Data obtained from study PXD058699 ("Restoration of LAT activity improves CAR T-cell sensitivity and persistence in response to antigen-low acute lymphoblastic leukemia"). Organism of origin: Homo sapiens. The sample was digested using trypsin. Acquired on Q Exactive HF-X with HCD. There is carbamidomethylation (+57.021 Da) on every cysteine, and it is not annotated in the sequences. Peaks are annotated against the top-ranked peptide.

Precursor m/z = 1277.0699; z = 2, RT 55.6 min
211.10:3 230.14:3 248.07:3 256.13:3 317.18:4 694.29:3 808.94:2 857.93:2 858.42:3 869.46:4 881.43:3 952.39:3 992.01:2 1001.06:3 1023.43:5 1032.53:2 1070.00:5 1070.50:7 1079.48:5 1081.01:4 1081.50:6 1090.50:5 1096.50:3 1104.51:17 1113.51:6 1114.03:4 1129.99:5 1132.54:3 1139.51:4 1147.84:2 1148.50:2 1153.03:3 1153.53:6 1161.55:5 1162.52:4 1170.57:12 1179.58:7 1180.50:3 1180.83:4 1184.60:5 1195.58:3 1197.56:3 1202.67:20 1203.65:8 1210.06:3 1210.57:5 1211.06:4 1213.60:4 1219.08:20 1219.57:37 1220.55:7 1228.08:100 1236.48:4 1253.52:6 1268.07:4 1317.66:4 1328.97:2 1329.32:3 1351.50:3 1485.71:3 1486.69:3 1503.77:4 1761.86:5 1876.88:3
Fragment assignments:
869.46 → y9
1202.67 → y12
1317.66 → y13
1503.77 → y15
1761.86 → y17
881.43 → y17++
1876.88 → y18
1070.00 → y20++
1219.57 → y22++
1236.48 → b10
1351.50 → b11
1104.51 → y21-H3PO4++
1170.57 → y22-H3PO4++
1210.57 → y22-H2O++
1211.06 → y22-NH3++
230.14 → b2-H2O
317.18 → b3-H3PO4
694.29 → b6-H3PO4
952.39 → b8-H3PO4
1253.52 → b11-H3PO4
1079.48 → b21-H3PO4++
1153.03 → b22-H3PO4++
1228.08 → parent-H3PO4++
1268.07 → parent-H2O++
1070.50 → y20++ iso1
1153.53 → b22-H3PO4++ iso1
Call: DK[Label:2H(4)]S[Phospho]FDDEESVDGNR[Label:13C(6)]PSSAASAFK[Label:2H(4)] (99%)
Cleavages seen: 8 of 22
Source protein: CLIP-associating protein 2 (CLASP2, O75122)
Residues: 6-28
Observed mass: 2552.125 Da
Order not shown by the fragments: K2-S3, F4-D5, S9-V10, G12-R14, P15-K23